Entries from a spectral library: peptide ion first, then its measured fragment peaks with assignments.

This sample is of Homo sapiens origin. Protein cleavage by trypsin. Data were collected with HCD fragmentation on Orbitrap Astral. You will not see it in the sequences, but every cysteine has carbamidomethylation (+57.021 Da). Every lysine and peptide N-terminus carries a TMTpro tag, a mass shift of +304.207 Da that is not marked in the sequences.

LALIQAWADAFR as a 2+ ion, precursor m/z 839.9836
120.081 34 immonium F
159.092 52 immonium W
160.091 14
175.118 100 y1
183.148 22
211.143 35
284.145 14
302.083 16
306.223 17
348.200 14
358.188 18
364.125 17
384.167 16
390.305 30 a1
393.223 83 y3
415.236 14
418.302 30 b1
451.148 13
452.284 15
471.284 15
477.246 29
489.336 56 b2
508.253 16 y4
529.379 16
547.271 29
556.354 15
562.719 16
602.422 33 b3
606.747 25
616.468 21
647.439 19
668.857 20
706.243 14
736.409 16
752.247 15
761.310 37
769.812 21
774.983 20
799.308 18
863.364 25
868.312 35
921.463 19
946.456 15 y8-H2O
963.931 47
1010.531 26
1017.582 13
1022.441 13
1100.673 14 b7
1225.720 22
1261.675 43 y11
1262.647 20
1320.337 49
1334.751 18
1343.660 21
1347.712 21
1404.770 13
1449.764 47
1499.816 14
1501.803 20
1517.812 60
1518.845 24
1520.837 23
1522.842 42
1524.837 40
Certainty: 99%

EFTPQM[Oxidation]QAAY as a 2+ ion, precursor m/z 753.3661
110.071 6
115.087 4
120.048 4
120.080 5 immonium F
136.075 8 immonium Y
155.081 9
165.068 16
167.081 7
172.107 4
182.081 7 y1
195.076 5
212.103 6
226.118 29
253.117 11 y2
259.075 5
271.138 5 internal QAA
276.101 25
323.224 6
367.215 11
373.154 9 internal PQM[Oxidation]
381.209 5
386.151 5
389.725 5
390.180 12
406.263 9 a1
434.257 18 b1
445.241 5
458.711 7
478.927 8
487.272 12
495.766 13
501.211 9 internal PQM[Oxidation]Q
501.606 4
527.271 4
553.331 5 a2
559.791 9
572.246 7 internal PQM[Oxidation]QA
578.286 5
581.324 41 b2
591.297 5
593.338 5
602.261 4
610.813 5
627.310 6
638.356 15
657.366 5
662.825 7
664.358 13 b3-H2O
669.376 5
678.905 4
681.368 10
682.372 100 b3
742.073 12
751.438 7
761.416 5 b4-H2O
766.004 7
796.451 9
847.809 5
862.763 5
863.110 5
879.484 8 a5
907.483 30 b5
991.995 6
1043.521 5
Certainty: 99%